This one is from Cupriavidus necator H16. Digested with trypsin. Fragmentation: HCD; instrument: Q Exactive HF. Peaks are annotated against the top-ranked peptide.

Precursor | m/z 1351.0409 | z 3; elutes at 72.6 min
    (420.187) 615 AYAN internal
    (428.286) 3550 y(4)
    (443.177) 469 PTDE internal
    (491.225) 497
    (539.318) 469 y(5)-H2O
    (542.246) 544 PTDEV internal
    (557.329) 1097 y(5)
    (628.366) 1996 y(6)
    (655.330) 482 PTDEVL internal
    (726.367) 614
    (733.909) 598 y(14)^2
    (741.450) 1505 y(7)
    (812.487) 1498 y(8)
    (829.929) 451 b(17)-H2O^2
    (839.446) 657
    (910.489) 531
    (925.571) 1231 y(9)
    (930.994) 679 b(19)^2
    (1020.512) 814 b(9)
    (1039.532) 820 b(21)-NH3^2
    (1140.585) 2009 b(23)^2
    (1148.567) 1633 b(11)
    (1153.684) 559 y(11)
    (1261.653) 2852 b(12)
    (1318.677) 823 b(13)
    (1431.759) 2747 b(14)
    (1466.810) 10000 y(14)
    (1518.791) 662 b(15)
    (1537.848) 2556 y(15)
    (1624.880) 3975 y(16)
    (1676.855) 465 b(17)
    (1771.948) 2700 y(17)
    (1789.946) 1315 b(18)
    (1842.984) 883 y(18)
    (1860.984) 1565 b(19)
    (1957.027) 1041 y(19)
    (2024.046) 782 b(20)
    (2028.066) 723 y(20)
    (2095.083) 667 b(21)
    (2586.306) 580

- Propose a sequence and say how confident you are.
  AQLEEALQHGALGLSTGLAYANAFSAPTDEVLALAEPLAK (secure, 99%)

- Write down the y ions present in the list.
  y4, y5, y6, y7, y8, y9, y11, y14, y15, y16, y17, y18, y19 and y20.

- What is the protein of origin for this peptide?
  D-aminoacylase (H16_B1209, Q0K1X5), residues 174 to 213.